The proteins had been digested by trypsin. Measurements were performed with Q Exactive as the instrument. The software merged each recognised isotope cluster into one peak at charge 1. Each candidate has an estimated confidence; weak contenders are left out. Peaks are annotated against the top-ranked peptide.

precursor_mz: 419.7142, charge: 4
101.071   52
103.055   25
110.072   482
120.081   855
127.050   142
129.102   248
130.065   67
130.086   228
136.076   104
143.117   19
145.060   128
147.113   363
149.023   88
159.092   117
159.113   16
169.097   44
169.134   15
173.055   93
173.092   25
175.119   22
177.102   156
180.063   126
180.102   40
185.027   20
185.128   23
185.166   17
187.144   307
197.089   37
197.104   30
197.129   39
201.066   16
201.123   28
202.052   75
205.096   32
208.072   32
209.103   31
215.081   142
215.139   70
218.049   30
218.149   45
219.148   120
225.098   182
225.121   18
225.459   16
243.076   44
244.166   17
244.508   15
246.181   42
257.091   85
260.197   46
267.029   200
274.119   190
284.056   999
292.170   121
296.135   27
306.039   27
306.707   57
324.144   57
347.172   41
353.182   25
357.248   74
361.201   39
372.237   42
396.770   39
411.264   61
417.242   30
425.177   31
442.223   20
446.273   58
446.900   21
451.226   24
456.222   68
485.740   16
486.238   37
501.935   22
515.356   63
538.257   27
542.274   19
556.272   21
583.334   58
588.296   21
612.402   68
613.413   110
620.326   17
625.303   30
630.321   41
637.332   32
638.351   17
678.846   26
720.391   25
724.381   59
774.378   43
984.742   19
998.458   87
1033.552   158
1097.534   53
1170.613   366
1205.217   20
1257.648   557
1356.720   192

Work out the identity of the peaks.
y1 at 147.113, y2 at 260.197, y3 at 446.273, y4 at 583.334, y4(2+) at 292.170, y5 at 720.391, y6(2+) at 417.242, y8 at 1033.552, y9 at 1170.613, y10 at 1257.648, y11 at 1356.720, y12(3+) at 501.935, b2 at 173.055, y1-H2O at 129.102, y1-NH3 at 130.086, y10-H2O(2+) at 620.326, b10-H2O(2+) at 538.257, a2 at 145.060, GF-CO internal at 177.102, SH-CO internal at 197.104, GF internal at 205.096, HA internal at 209.103, SH internal at 225.098, SHA internal at 296.135, HW internal at 324.144, SHAE internal at 425.177, HAEL internal at 451.226, immonium H at 110.072, immonium F at 120.081, immonium W at 159.092

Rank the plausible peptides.
DGFVSHAELHHWIK
Chance of being right: 99%

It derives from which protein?
Reticulocalbin 3, EF-hand calcium binding domain (rcn3, Q6IQR6), residues 83 to 96.

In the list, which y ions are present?
y1, y2, y3, y4, y5, y6, y8, y9, y10, y11 and y12.

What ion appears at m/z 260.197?
m/z: 260.197 | Ion: y2 | Description: the last 2 residues (IK), charge 1+

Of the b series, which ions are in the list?
b2.